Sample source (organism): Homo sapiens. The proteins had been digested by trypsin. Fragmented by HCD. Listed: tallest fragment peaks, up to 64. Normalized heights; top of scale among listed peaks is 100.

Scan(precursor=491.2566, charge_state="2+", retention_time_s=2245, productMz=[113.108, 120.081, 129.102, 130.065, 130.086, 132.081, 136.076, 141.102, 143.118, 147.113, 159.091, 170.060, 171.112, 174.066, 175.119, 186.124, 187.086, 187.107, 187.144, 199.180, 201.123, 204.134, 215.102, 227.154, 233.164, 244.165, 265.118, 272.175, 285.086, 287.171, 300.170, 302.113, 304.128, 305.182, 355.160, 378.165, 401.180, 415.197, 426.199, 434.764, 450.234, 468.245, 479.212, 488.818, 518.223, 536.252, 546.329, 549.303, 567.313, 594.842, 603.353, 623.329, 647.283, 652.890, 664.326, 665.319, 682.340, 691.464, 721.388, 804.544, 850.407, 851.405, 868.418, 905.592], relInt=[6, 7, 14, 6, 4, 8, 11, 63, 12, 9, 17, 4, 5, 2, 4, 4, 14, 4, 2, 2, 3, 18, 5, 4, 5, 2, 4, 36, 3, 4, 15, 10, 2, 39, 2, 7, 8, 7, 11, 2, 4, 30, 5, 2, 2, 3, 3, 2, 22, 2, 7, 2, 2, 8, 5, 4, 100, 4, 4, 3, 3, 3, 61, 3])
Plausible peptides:
- IWDVYTGK [0.99]
Molecular formula: C47H68N10O13 | Precursor error: +1.9 ppm | Share of listed intensity explained: 70% | Cleavages seen: 7 of 7 | Protein: WD repeat and SOCS box-containing protein 1 (WSB1, Q9Y6I7) | Protein's organism: Homo sapiens
Matched peaks: 129.102 y1-H2O, 130.086 y1-NH3, 136.076 imm(Y), 147.113 y1, 159.091 imm(W), 186.124 y2-H2O, 187.107 y2-NH3, 204.134 y2, 215.102 internal DV, 265.118 internal YT, 272.175 a2, 287.171 y3-H2O, 300.170 b2, 302.113 internal WD, 305.182 y3, 378.165 internal DVY, 401.180 internal WDV, 415.197 b3, 426.199 y7-NH3++, 450.234 y4-H2O, 468.245 y4, 479.212 internal DVYT, 549.303 y5-H2O, 567.313 y5, 664.326 y6-H2O, 665.319 y6-NH3, 682.340 y6, 850.407 y7-H2O, 851.405 y7-H2O isotope, 868.418 y7